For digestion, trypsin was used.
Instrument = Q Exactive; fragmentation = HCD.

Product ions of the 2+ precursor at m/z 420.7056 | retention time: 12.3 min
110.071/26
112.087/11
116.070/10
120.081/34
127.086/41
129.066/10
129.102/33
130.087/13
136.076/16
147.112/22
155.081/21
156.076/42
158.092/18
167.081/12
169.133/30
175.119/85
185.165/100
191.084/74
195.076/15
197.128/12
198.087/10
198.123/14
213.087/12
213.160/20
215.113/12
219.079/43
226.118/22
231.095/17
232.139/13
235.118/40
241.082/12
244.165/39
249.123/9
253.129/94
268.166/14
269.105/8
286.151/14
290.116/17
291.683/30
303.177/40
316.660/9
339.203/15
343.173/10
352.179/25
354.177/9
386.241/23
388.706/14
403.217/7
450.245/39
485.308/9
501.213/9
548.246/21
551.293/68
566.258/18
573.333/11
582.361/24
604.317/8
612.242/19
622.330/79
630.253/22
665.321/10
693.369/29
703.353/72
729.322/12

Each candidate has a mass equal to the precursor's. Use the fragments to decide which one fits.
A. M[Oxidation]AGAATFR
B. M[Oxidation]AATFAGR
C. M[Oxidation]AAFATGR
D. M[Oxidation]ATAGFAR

The answer is B.

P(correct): 99%
Fragment ions: 112.087 immonium R-NH3 | 120.081 immonium F | 155.081 b2-CH4SO | 158.092 y1-NH3 | 175.119 y1 | 191.084 a2 | 215.113 y2-NH3 | 219.079 b2 | 226.118 b3-CH4SO | 232.139 y2 | 286.151 y3-NH3 | 290.116 b3 | 303.177 y3 | 388.706 prec-CH4SO++ | 450.245 y4 | 551.293 y5 | 604.317 y6-H2O | 622.330 y6 | 693.369 y7